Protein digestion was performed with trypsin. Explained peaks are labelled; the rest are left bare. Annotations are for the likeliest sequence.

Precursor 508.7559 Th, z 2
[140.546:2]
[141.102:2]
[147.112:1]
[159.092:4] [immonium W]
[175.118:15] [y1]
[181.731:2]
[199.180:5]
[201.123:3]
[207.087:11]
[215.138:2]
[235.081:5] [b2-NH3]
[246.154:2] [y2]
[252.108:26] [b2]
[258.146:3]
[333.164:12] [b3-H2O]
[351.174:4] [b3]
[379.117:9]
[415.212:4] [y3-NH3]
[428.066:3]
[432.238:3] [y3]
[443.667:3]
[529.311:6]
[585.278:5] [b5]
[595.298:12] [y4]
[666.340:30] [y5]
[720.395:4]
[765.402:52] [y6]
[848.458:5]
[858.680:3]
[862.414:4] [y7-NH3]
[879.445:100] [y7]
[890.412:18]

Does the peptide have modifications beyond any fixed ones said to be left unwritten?
No.

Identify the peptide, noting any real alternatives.
HNVAYWAR (0.99)

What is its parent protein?
Probable alpha,alpha-trehalose-phosphate synthase [UDP-forming] 11 (TPS11, Q9ZV48), residues 523 to 530 (shared; other genes: 3).

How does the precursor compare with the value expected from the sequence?
Calculation gives m/z 508.7567, hence an error of -1.5 ppm.